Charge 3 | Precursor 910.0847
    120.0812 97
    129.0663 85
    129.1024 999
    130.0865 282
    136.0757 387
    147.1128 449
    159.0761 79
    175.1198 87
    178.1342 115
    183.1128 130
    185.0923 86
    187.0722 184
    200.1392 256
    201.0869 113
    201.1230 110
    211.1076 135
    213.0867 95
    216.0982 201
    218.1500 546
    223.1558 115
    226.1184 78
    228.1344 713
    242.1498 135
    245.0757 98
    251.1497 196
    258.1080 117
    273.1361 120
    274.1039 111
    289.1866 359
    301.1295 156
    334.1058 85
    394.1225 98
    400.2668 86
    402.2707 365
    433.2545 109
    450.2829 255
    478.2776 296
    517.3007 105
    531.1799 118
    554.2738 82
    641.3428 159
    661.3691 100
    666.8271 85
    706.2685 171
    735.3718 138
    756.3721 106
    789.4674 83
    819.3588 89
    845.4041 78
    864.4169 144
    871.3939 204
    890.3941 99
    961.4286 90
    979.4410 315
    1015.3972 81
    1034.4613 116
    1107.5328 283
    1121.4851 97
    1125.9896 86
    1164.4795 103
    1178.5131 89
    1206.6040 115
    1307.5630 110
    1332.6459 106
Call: LNIHYDDYSGESQVKDESMDLAAK [0.99]
Formula: C116H178N30O44S
Monoisotopic mass: 2727.2334 Da
Bonds covered: 19 of 23
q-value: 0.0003
Precursor neutral mass: 2727.232 Da
Annotated peaks: 129.1024: y1-H2O; 228.1344: b2; 218.1500: y2; 147.1128: y1; 136.0757: immonium Y; 402.2707: y4; 289.1866: y3; 979.4410: y9; 478.2776: b4; 1107.5328: y10; 130.0865: y1-NH3; 200.1392: a2; 450.2829: a4; 871.3939: b7; 216.0982: SQ internal; 251.1497: IH internal; 187.0722: GE internal; 641.3428: b5; 301.1295: HY internal; 864.4169: y8; 735.3718: y7; 211.1076: b2-NH3; 273.1361: HY-CO internal; 531.1799: HYDD internal; 1034.4613: b8; 223.1558: IH-CO internal; 1206.6040: y11; 274.1039: SGE internal; 201.1230: y2-NH3; 1307.5630: b11; 756.3721: b6; 517.3007: y5; 245.0757: DE internal; 394.1225: YDD internal; 1121.4851: b9; 961.4286: y9-H2O; 1178.5131: b10; 1125.9896: y20++; 334.1058: SMD internal; 554.2738: y10++; 159.0761: GE-CO internal

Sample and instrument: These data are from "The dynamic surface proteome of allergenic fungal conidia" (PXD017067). Experimental condition: organism: Alternaria alternata; material: resting conidia. Digestion: trypsin. Note that the instrument was Q Exactive.